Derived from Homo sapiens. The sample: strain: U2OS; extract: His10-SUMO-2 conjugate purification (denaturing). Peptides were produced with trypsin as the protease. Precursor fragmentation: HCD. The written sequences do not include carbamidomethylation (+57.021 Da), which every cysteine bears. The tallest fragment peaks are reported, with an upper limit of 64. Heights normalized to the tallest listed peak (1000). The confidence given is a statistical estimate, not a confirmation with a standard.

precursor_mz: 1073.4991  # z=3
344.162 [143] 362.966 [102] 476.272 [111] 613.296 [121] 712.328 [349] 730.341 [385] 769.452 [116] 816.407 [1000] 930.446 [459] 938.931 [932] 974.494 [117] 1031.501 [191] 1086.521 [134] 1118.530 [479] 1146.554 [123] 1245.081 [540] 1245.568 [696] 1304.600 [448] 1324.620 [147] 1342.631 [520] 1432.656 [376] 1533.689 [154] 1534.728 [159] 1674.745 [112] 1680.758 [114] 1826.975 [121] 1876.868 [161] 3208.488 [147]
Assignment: NTSPTTQPTASGAGAPVM(+15.99)TGAGESTNPENSELK - 90%
PTMs: oxidation on M18; Monoisotopic mass: 3217.4681 Da; Mass error: +2.3 ppm; Matched intensity: 79%; Backbone bonds with an ion: 12 of 32; Protein: Transcription factor GATA-6 (GATA6, Q92908); Residues: 529-561; Observed mass: 3217.475 Da; Residues whose order the peaks leave open: N1-Q7, P8-S11, G12-A15, P16-V17, G20-A21, G22-E23, P27-N29, S30-K33
Ion assignments:
internal PVM(+15.99) 344.162
y4 476.272
b7-H2O 712.328
b7 730.341
y7 816.407
y8 930.446
y18(2+) 938.931
y9 1031.501
b11 1086.521
y10 1118.530
y26(2+) 1245.081
y12 1304.600
b15-H2O 1324.620
b15 1342.631
y14 1432.656
y15 1533.689
y16 1680.758
y18 1876.868